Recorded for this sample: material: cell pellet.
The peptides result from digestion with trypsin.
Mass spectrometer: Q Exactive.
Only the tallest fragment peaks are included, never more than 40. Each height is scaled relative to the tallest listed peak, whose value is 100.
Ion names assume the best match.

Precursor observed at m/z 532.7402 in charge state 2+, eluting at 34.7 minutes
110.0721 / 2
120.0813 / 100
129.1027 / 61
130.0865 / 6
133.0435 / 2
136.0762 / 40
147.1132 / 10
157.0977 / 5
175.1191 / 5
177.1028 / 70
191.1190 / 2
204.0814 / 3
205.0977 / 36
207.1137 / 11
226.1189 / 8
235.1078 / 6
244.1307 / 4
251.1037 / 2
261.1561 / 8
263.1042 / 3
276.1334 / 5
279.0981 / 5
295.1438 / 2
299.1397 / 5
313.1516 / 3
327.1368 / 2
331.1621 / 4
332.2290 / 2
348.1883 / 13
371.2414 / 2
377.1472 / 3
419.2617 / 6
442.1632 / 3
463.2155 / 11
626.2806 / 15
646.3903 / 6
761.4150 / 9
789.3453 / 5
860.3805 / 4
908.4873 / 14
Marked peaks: 120.0813 = imm F | 177.1028 = a2+ | 129.1027 = y1-H2O+ | 136.0762 = imm Y | 205.0977 = b2+ | 626.2806 = y5+ | 348.1883 = y3+ | 207.1137 = int(AY-CO) | 463.2155 = y4+ | 147.1132 = y1+ | 261.1561 = y2+ | 235.1078 = int(AY) | 130.0865 = y1-NH3+ | 279.0981 = int(YD) | 299.1397 = int(YY-CO) | 789.3453 = y6+ | 276.1334 = b3+ | 860.3805 = y7+ | 331.1621 = y3-NH3+ | 244.1307 = y2-NH3+ | 442.1632 = int(YYD) | 251.1037 = int(YD-CO) | 327.1368 = int(YY)
Plausible peptides:
  GFAYYDSNK, 0.99
Modified residues: none | Calculated mass: 1063.4611 Da | Intensity explained: 85% | Backbone bonds with an ion: 7 of 8 | Source protein: Uncharacterized protein (FUT82_15435, A0A0B7GUU1) | Protein positions: 277-285 | Residues the ladder does not order: G1-F2
Likely also present: GVFDNLSGKK, charge 2, m/z 532.79; its peaks: 157.0977 = b2+ | 332.2290 = y3+ | 419.2617 = y4+ | 646.3903 = y6+ | 761.4150 = y7+ | 908.4873 = y8+